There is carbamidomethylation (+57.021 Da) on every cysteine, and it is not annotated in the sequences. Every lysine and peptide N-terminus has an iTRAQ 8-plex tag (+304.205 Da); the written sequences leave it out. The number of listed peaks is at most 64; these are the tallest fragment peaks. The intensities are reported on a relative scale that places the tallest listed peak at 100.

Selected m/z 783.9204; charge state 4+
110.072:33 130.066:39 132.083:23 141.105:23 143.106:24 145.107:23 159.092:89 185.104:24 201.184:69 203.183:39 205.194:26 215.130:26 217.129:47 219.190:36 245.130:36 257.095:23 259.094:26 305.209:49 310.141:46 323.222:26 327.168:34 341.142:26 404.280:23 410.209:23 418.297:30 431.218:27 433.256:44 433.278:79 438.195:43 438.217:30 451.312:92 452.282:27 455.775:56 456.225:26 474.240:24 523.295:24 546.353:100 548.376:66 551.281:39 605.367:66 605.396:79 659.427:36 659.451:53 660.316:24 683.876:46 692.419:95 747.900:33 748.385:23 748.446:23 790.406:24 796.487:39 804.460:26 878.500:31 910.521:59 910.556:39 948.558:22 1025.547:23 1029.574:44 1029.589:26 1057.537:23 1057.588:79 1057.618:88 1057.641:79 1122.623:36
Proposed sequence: QLLHNFPPDQLTSSGAPFWSGPK (confidence 99%)
Mods: only the fixed ones
Chemical formula: C131[13C]14H218N36[15N]2O39
Calculated monoisotopic mass: 3131.6654 Da
Explained intensity: 46%
Bond coverage: 15 of 22
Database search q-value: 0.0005
Residues the ladder does not order: P7-D9, T12-A16, P17-F18
Interpreted peaks:
  110.07 Imm-H
  159.09 Imm-W
  245.13 int(FP)
  310.14 int(PPD)
  433.28 b1
  451.31 y1
  455.78 b5++
  456.23 int(NFPP)
  546.35 b2
  548.38 y2
  551.28 int(PPDQL)
  605.40 y3
  659.45 b3
  683.88 b9++
  692.42 y4
  747.90 b10++
  796.49 b4
  804.46 b11++
  878.50 y5
  910.56 b5
  1057.62 b6
  1122.62 y7

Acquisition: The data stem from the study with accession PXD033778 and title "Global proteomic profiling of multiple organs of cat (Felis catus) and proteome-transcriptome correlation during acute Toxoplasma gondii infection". Origin (species): Felis catus. Conditions of this sample: time: 7 days post-infection. Protein digestion was performed with trypsin. Which instrument? TripleTOF 5600.